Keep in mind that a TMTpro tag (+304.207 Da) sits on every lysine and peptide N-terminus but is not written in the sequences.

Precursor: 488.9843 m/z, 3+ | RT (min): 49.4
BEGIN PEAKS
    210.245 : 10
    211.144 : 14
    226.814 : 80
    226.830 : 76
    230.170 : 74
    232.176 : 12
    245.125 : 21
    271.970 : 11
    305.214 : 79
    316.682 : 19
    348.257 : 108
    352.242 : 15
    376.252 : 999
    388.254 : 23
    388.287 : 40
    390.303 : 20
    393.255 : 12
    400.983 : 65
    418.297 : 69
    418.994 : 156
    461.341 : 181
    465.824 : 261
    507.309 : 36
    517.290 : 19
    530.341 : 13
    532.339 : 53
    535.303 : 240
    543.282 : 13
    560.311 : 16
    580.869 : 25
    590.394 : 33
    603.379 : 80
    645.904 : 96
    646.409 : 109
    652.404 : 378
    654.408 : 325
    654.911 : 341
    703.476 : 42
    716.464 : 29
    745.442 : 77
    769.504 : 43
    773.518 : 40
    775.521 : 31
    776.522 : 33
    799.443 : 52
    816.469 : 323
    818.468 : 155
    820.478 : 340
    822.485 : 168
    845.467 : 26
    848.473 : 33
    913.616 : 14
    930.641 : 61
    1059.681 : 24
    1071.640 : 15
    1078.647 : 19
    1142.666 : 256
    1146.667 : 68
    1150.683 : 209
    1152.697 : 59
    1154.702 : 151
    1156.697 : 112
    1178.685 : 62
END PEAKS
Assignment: TEPLLKR
Chance of being right: 90%
PTMs: only the fixed ones | Calculated mass: 1463.9321 Da | Precursor mass error: -0.7 ppm | Explained intensity: 14% | Bonds covered: 3 of 6 | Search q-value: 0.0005 | Source protein: Uncharacterized protein (Bd2456, Q6MKE2) | Location: 275-281 | Precursor neutral mass: 1463.931 Da
Ions assigned: 305.214 intact tag, 352.242 y3-NH3 2+, 465.824 y5 2+, 507.309 a2, 517.290 b2-H2O, 530.341 y6 2+, 535.303 b2, 590.394 y2-NH3, 703.476 y3-NH3, 745.442 b4, 913.616 y5-NH3, 930.641 y5, 1059.681 y6

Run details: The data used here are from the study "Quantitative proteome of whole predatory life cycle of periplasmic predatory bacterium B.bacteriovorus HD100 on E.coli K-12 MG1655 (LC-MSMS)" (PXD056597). Species: Bdellovibrio bacteriovorus HD100. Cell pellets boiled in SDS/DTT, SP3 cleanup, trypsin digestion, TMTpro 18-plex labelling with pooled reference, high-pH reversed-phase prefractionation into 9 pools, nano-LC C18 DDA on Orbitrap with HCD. Sample details: strain: HD100 and K-12 MG1655; material: cell pellet; genotype: wild type; medium: Ca/HEPES buffer. Proteolysis was carried out with trypsin. Acquisition instrument: Orbitrap Fusion Lumos.